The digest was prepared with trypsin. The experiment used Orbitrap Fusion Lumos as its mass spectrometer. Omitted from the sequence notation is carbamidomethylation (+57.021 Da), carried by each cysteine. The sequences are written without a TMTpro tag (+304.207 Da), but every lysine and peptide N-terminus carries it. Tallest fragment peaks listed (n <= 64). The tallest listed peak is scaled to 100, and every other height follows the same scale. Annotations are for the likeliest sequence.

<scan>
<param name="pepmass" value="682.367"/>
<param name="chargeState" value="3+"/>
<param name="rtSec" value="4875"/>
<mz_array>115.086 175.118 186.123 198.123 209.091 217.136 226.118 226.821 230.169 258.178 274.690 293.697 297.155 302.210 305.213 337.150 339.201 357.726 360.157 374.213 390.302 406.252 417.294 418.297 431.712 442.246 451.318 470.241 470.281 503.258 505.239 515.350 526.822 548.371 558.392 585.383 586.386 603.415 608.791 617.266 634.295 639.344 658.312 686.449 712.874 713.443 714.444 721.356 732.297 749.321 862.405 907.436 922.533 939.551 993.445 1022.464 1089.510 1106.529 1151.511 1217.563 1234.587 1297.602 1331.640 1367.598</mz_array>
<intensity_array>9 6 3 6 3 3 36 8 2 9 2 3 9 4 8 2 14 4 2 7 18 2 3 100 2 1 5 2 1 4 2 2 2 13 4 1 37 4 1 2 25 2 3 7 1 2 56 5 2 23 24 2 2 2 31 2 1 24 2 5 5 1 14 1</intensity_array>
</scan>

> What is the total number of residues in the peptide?
It has 15 residues.

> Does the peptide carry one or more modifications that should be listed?
None.

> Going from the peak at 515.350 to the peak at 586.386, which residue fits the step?
Subtraction gives 71.036, which matches the residue mass of alanine (A) (71.037).

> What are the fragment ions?
y_1 = 175.118; y_3 = 374.213; y_4 = 503.258; y_5 = 634.295; y_6 = 749.321; y_7 = 862.405; y_8 = 993.445; y_9 = 1106.529; y_10 = 1234.587; y_11 = 1331.640; b_1 = 418.297; b_2 = 515.350; b_3 = 586.386; b_4 = 714.444; b_6 = 939.551; y_5-NH3 = 617.266; y_6-NH3 = 732.297; y_9-NH3 = 1089.510; y_10-NH3 = 1217.563; y_10-H2O²⁺ = 608.791; b_6-NH3 = 922.533; a_1 = 390.302; a_3 = 558.392; a_4 = 686.449; QP-CO internal = 198.123; QP internal = 226.118; PAQ internal = 297.155; PQL internal = 339.201; MLD internal = 360.157; PQLM internal = 470.241; intact tag = 305.213

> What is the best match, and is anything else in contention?
IPAQPQLMLDMEQAR
Conf.: 99%

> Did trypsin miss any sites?
Zero missed sites.

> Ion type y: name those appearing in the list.
y1, y3, y4, y5, y6, y7, y8, y9, y10 and y11.

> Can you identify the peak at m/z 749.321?
Assignment for m/z 749.321: y_6, i.e. the last 6 residues (DMEQAR), charge 1+.

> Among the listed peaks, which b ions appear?
b1, b2, b3, b4 and b6.